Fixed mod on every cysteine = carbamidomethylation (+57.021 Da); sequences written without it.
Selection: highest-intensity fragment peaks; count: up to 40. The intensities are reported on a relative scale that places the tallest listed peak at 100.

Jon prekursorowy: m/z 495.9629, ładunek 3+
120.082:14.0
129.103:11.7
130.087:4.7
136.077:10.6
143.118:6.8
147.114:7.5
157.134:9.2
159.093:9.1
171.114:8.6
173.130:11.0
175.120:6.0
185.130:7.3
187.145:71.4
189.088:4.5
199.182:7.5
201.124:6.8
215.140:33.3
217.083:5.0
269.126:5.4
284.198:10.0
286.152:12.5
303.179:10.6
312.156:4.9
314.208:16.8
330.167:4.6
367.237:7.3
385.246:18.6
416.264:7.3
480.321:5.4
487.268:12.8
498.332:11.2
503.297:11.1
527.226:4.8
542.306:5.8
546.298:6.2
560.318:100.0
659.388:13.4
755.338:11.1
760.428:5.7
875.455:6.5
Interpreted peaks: 560.318 y5, 187.145 a2, 215.140 b2, 385.246 b4, 314.208 b3, 659.388 y6, 286.152 y2-NH3, 498.332 b5, 503.297 y4, 173.130 internal TV-CO, 303.179 y2, 284.198 internal LVA, 157.134 internal AI-CO, 171.114 internal VA, 367.237 b4-H2O, 185.130 internal AI, 416.264 y3, 143.118 internal VA-CO, 201.124 internal TV, 875.455 y8, 542.306 y5-H2O, 760.428 y7, 480.321 b5-H2O, 217.083 internal DT, 312.156 internal LDT-H2O, 330.167 internal LDT, 189.088 internal DT-CO
Interpretation: TLVAILDTVGSINR[Methyl]
Certainty: fair, 65%

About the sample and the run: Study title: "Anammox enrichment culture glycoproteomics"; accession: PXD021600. Organisms in this study: Candidatus Kuenenia stuttgartensis and Candidatus Brocadia sapporoensis. The study characterises the surface-layer protein glycosylation of anammox bacteria, mainly Ca. Kuenenia stuttgartiensis, using a new untargeted glycoproteomics approach that bins glycan masses from high-resolution shotgun proteomics data. Enrichment culture biomass and a gel-isolated putative surface-layer protein of Ca. Brocadia sapporoensis were analysed. Conditions of this sample: material: enrichment culture biomass. Protein cleavage by trypsin. The instrument was Q Exactive, and the fragmentation method was HCD.